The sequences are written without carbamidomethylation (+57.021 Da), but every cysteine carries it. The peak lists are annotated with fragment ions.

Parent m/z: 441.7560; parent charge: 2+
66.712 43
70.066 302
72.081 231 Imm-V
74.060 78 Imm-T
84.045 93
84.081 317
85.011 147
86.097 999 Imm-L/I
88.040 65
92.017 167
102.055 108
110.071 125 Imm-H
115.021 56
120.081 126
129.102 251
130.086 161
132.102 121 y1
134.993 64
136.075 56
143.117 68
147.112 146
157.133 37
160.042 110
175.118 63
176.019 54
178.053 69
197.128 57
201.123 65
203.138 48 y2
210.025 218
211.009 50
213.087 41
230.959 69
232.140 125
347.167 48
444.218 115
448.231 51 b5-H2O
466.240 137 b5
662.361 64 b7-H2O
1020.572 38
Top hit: HGATVLTAL (more likely than not, 70%)
Precursor neutral mass: 881.497 Da

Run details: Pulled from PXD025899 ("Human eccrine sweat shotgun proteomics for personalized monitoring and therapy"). Derived from Homo sapiens. Enzyme: trypsin. Acquired on Q Exactive Plus. Fragment m/z values are singly charged equivalents where a charge could be assigned, and as recorded otherwise.